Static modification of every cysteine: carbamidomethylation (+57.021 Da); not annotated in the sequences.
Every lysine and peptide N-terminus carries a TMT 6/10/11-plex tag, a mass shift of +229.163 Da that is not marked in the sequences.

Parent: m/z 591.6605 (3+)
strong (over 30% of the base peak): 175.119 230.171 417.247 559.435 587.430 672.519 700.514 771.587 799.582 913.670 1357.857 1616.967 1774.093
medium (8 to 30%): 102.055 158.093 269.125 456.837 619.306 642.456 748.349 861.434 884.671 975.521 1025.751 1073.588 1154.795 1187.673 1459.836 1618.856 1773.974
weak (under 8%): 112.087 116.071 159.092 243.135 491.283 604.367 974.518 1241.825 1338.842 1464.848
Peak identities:
  112.087 imm(R-NH3)
  158.093 y1-NH3
  159.092 imm(W)
  175.119 y1
  230.171 whole tag
  491.283 b2
  604.367 b3
Candidate: NFLYAWCGKR, probability 90%
PTMs: only the fixed ones
Precursor mass error: -0.1 ppm
Share of listed intensity explained: 14%
Species: Homo sapiens

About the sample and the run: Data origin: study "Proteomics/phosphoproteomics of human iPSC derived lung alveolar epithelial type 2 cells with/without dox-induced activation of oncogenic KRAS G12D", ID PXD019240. Sampled organism(s): Homo sapiens. The sample: strain: iPSC line with NKX2-1 GFP and SFTPC tdTomato reporters; material: iPSC-derived alveolar epithelial type 2 cells; genotype: doxycycline-inducible KRAS G12D in AAVS1; extract: whole proteome; tmt mix: doxycycline vs vehicle. The protease used was trypsin. MS/MS acquired on Q Exactive HF-X. Multiply charged fragments may be listed at their singly charged m/z, since the data were charge-deconvoluted.